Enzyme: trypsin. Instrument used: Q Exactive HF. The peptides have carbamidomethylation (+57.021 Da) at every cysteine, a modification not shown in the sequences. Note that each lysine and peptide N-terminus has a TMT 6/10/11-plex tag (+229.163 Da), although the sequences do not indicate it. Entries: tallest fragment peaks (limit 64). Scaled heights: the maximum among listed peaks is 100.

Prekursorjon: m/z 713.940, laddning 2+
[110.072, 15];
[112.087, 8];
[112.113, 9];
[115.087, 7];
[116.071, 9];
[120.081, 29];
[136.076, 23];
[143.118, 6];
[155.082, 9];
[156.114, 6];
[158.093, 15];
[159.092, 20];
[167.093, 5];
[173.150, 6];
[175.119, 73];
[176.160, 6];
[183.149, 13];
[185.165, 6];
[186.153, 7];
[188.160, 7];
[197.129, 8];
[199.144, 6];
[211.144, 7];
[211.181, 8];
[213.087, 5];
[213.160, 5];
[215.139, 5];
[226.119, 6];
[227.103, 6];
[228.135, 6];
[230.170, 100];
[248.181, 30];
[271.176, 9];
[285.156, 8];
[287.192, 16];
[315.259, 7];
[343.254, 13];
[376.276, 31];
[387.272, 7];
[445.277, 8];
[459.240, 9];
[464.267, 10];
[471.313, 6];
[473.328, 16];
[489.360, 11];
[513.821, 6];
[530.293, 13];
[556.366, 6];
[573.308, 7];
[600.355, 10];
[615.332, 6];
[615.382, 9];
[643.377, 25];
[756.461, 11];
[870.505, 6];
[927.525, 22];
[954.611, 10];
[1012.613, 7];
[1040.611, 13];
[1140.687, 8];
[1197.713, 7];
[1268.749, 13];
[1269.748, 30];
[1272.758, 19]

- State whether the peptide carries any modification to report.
  No modification to report.

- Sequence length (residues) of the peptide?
  Residues: 11.

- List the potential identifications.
  1) GWGLINGLVLR (high)

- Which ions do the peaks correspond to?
  112.087 -> imm R-NH3, 158.093 -> y1-NH3, 159.092 -> imm W, 175.119 -> y1, 230.170 -> cleaved tag, 271.176 -> y2-NH3, 285.156 -> internal ING, 287.192 -> b1, 387.272 -> y3, 445.277 -> a2, 530.293 -> b3, 615.382 -> a4, 643.377 -> b4, 756.461 -> b5, 870.505 -> b6, 927.525 -> b7, 954.611 -> y9, 1012.613 -> a8, 1040.611 -> b8, 1140.687 -> y10